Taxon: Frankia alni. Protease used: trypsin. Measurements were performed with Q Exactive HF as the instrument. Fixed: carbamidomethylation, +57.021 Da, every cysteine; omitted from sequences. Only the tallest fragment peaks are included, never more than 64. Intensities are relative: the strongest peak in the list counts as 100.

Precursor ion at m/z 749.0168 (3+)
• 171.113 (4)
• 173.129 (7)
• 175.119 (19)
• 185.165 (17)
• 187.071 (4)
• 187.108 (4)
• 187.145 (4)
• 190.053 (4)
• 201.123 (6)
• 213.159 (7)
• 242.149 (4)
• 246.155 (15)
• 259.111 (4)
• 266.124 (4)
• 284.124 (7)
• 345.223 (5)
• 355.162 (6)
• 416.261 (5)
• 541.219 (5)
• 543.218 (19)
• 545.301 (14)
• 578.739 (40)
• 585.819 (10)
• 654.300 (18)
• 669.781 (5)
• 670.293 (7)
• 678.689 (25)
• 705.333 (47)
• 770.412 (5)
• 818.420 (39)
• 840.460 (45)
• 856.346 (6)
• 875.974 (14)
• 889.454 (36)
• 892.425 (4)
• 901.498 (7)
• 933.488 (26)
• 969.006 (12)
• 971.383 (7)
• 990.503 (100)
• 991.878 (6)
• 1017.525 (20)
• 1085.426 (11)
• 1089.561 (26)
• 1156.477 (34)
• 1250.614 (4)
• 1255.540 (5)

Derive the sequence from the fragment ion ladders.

The precursor appears at m/z 749.0168 with charge 3+; its neutral mass is 2244.029 Da.

Take water plus a proton (19.018) as the start and read the y series from the C-terminus:
y1 175.119: +156.101 = R
y2 246.155: +71.036 = A
y3 345.223: +99.068 = V
y4 416.261: +71.038 = A
y5 545.301: +129.040 = E
y6 705.333: +160.032 = C(+57.02)
y7 818.420: +113.087 = L/I
y8 889.454: +71.034 = A
y9 990.503: +101.049 = T
y10 1089.561: +99.058 = V
Delta mass, final y ion to intact peptide (MH+): 1155.47 = a gap, not read here

b series read N-terminus first; origin at a proton (1.007):
b? 266.124: +265.117 = a gap that fits H + Q (order open)
b? 541.219: +275.095 = a gap that fits M(+15.99) + Q (order open)
b? 654.300: +113.081 = L/I
b? 856.346: +202.046 = a gap that fits D + S (order open)
b? 971.383: +115.037 = D
b? 1085.426: +114.043 = N
b? 1156.477: +71.051 = A
b? 1255.540: +99.063 = V

Sequence with mass gaps: [gap 265.117][gap 275.095]L[gap 202.046]DNAVTALCEAVAR. L = Leu or Ile.

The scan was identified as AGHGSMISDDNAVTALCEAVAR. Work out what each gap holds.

265.117: AGH, 265.117 by calculation
275.095: GSM, 275.094 by calculation
202.046: SD, 202.059 by calculation
Total: 2244.026 Da calculated, 2244.029 Da from the precursor.

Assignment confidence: 99%
Ions assigned:
y9	990.503
y6	705.333
b12++	578.739
y7	818.420
y8	889.454
b12	1156.477
y10	1089.561
y1	175.119
b11++	543.218
b7	654.300
y2	246.155
y5	545.301
b11	1085.426
int. IS-CO	173.129
b10	971.383
b14-NH3++	670.293
b9	856.346
int. IS	201.123
b6	541.219
y4	416.261
b13	1255.540
y3	345.223
b14-H2O++	669.781
int. AVA	242.149
b3	266.124
int. AV	171.113